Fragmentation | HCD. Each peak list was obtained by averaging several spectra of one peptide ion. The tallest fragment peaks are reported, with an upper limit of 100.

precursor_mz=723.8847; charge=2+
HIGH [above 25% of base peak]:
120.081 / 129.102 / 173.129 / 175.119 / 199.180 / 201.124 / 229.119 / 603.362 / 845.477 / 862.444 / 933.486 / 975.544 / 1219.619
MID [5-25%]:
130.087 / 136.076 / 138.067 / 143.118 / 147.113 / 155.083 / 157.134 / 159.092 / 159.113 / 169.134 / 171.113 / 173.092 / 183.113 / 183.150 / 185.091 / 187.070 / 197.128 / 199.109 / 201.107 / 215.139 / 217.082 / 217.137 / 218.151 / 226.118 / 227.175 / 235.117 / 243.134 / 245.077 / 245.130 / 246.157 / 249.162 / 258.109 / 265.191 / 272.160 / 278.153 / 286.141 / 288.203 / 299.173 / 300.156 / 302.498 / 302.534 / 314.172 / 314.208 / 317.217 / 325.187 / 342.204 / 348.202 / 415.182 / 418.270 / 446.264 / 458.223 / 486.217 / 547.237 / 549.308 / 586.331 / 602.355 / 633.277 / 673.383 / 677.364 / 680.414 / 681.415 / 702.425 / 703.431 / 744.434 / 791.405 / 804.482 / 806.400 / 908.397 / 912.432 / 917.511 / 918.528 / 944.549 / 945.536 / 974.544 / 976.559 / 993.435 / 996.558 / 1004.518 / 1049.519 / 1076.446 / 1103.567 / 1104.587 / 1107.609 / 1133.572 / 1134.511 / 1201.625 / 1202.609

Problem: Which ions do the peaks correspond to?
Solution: 129.102 (y1-H2O); 130.087 (y1-NH3); 147.113 (y1); 173.129 (a2); 183.113 (b2-H2O); 201.124 (b2); 272.160 (TGL internal); 314.172 (IEA internal); 314.208 (b3); 317.217 (y3); 418.270 (y4); 549.308 (y5); 677.364 (y7); 791.405 (y8); 862.444 (y9); 933.486 (y10); 1004.518 (y11); 1133.572 (y12)

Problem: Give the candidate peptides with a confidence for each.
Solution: SIIEAAANGAMTGLK
Assignment confidence: 0.99

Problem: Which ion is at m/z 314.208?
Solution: That peak, m/z 314.208, is b3: the first 3 residues (SII), charge 1+.